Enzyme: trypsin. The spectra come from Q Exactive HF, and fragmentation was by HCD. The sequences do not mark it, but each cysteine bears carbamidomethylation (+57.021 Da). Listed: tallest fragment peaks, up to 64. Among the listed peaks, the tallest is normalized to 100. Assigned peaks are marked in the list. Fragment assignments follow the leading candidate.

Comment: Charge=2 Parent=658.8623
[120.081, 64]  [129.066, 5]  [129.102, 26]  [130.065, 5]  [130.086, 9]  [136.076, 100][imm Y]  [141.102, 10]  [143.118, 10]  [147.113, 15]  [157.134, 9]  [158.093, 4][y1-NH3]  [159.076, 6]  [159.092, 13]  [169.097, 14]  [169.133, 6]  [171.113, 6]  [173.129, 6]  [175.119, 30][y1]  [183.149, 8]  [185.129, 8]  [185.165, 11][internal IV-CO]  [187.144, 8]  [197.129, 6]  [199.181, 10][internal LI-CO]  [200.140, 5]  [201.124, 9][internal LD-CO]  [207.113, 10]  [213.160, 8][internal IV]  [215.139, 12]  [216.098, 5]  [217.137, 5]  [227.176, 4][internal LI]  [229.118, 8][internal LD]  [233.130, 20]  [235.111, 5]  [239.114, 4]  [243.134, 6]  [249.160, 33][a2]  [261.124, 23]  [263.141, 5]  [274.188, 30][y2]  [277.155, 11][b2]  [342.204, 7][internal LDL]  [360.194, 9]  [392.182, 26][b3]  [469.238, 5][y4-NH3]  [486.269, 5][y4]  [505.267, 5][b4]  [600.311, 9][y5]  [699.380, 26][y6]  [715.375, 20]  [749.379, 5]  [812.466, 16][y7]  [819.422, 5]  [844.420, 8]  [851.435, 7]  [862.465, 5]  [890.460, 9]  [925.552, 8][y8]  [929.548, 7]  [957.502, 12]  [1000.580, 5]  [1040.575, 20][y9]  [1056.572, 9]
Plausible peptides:
1. YLDLIVNPDVR, 99%
Monoisotopic mass: 1315.7136 Da
Mass error: -2.7 ppm
Bond coverage: 8 of 10
Observed mass: 1315.710 Da